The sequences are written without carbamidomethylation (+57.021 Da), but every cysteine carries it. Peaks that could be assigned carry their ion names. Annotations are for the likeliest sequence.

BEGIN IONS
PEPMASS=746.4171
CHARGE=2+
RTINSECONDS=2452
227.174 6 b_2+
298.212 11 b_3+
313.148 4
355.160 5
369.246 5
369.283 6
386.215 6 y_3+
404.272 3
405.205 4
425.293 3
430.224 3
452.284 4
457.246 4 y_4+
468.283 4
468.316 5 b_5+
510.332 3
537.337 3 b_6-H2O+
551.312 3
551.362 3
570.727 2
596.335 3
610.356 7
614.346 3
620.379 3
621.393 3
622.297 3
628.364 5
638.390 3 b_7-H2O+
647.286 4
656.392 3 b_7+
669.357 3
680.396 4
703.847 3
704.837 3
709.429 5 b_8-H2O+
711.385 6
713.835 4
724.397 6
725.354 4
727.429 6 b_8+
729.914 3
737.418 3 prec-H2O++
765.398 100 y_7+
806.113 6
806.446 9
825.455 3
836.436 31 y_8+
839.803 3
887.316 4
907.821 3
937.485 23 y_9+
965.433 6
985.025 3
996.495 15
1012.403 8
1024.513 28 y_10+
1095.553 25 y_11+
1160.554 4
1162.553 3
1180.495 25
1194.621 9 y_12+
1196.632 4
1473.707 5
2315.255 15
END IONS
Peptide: LLAVASTAPPNAPNR [99%]
Modifications: none
Elemental formula: C65H110N20O20
Theoretical neutral mass: 1490.8205 Da
Precursor mass error: -0.6 ppm
Intensity explained: 54%
Backbone bonds with an ion: 9 of 14
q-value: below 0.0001
Observed mass: 1490.820 Da

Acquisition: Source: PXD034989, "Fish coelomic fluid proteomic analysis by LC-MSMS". Peptides were produced with trypsin as the protease. Instrument of acquisition: timsTOF Pro.